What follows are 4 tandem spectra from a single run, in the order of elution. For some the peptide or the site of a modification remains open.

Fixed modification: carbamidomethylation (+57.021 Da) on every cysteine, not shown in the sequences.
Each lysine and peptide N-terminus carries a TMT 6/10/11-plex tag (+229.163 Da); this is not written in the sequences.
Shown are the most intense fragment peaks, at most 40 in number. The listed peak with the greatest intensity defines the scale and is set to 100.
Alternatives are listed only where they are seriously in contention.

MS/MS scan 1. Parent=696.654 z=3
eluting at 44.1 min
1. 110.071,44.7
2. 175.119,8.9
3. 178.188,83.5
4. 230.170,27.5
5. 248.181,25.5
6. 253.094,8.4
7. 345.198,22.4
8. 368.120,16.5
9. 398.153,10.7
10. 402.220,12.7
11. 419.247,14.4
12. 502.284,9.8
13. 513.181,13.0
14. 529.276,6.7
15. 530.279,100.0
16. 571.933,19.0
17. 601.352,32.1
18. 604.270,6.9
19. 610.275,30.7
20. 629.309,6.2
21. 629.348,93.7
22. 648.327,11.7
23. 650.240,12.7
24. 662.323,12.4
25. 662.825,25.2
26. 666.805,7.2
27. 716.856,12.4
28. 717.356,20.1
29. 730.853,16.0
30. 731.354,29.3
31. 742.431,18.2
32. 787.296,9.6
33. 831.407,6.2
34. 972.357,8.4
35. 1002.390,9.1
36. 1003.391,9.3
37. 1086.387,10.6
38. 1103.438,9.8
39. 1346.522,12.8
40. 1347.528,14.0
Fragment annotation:
* 398.153 = y3 +DLE[Cation:Na]
* 513.181 = y4 +D
* 650.240 = y5 +H
* 787.296 = y6 +H
* 1002.390 = y8 +SQ
* 1103.438 = y9 +T
* 1346.522 = y11 +NE
* 345.198 = b1 +D
* 402.220 = b2 +G
* 530.279 = b3 +Q
* 629.348 = b4 +V
* 742.431 = b5 +I
* 502.284 = a3
* 601.352 = a4
* 253.094 = int HD
* 368.120 = int HDD
* 110.071 = immonium H
* 230.170 = whole tag
* 1003.391 = y8 isotope
* 1347.528 = y11 isotope
Best candidate: DGQVINETSQHHDDLE + a sodium ion in place of a proton (+21.982 Da) (site open) [good]

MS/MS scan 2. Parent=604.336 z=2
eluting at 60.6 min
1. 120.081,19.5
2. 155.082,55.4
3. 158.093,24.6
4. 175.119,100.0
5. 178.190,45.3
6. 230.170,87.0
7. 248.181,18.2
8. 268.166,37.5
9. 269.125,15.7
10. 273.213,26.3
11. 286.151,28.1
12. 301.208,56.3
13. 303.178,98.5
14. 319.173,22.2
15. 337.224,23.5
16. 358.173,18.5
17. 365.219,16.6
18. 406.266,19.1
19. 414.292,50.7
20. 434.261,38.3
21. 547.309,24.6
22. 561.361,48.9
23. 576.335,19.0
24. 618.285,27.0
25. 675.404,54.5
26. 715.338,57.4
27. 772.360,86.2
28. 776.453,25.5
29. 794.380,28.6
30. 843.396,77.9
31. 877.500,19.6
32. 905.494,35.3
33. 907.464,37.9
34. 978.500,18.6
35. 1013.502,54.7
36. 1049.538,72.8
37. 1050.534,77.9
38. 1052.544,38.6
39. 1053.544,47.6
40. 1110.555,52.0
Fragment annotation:
* 175.119 = y1 +R
* 303.178 = y2 +Q
* 794.380 = y6
* 907.464 = y7 +I
* 301.208 = b1 +A
* 414.292 = b2 +I
* 561.361 = b3 +F
* 675.404 = b4 +N
* 776.453 = b5 +T
* 905.494 = b6 +E
* 158.093 = y1-NH3
* 286.151 = y2-NH3
* 273.213 = a1
* 877.500 = a6
* 120.081 = immonium F
* 230.170 = whole tag
Best candidate: AIFNTEQR [tentative] or ALFNTEQR [tentative]
Mass alone cannot separate the I and L versions.

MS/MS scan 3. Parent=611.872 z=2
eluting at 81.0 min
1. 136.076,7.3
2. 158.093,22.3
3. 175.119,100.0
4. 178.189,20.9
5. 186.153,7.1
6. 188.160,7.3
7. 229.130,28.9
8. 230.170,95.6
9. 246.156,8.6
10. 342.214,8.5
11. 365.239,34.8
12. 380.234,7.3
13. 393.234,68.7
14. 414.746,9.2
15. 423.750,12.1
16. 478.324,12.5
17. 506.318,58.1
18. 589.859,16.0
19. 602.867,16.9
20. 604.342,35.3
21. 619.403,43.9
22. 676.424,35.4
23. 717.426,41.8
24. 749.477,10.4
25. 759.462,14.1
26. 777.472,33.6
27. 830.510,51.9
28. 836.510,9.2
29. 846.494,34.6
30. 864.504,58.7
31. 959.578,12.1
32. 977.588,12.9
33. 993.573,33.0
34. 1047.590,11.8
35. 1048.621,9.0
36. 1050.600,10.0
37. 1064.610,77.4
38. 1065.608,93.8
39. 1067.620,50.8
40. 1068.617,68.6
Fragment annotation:
* 175.119 = y1 +R
* 246.156 = y2 +A
* 604.342 = y6
* 717.426 = y7 +L
* 830.510 = y8 +L
* 393.234 = b1 +Y
* 506.318 = b2 +L
* 619.403 = b3 +L
* 676.424 = b4 +G
* 777.472 = b5 +T
* 864.504 = b6 +S
* 977.588 = b7 +L
* 1048.621 = b8 +A
* 158.093 = y1-NH3
* 229.130 = y2-NH3
* 342.214 = y3-NH3
* 759.462 = b5-H2O
* 846.494 = b6-H2O
* 959.578 = b7-H2O
* 365.239 = a1
* 478.324 = a2
* 749.477 = a5
* 836.510 = a6
* 602.867 = parent-H2O^2+
* 136.076 = immonium Y
* 230.170 = whole tag
Best candidate: YLLGTSLAR [firm]

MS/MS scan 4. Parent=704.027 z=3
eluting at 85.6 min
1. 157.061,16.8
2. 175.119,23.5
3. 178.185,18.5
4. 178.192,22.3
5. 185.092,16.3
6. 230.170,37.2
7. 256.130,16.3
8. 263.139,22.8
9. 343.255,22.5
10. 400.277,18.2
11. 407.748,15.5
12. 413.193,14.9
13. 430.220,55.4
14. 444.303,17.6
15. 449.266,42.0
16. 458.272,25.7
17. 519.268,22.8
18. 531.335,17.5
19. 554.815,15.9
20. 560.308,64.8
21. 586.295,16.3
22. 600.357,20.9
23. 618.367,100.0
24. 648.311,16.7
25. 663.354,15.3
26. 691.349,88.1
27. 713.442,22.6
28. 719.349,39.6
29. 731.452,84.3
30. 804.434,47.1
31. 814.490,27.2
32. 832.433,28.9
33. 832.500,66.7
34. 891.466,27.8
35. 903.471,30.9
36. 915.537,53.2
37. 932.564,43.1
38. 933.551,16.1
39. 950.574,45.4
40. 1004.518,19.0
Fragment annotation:
* 175.119 = y1 +R
* 519.268 = y4 +AW[Oxidation]A
* 648.311 = y5 +E
* 719.349 = y6 +A
* 832.433 = y7 +I
* 903.471 = y8 +A
* 1004.518 = y9 +T
* 400.277 = b2 +AV
* 560.308 = b3 +C
* 691.349 = b4 +M
* 804.434 = b5 +L
* 891.466 = b6 +S
* 430.220 = y3-H2O
* 663.354 = a4
* 230.170 = whole tag
Best candidate: AVCMLSNTTAIAEAW[Oxidation]AR [fair]

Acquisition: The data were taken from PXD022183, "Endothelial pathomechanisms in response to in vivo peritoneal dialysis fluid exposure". The sample originates from Homo sapiens. The study examines how exposure to conventional glucose-based peritoneal dialysis fluid changes the proteome of peritoneal vascular endothelium. Omental arterioles were micro-dissected from biopsies of children on peritoneal dialysis and of age-matched controls with normal renal function, then compared by TMT multiplexed proteomics; a parallel in vitro endothelial cell model tested dialysis fluid with and without alanyl-glutamine. The digesting enzyme was trypsin. The measurements used Q Exactive as the mass spectrometer and HCD for fragmentation.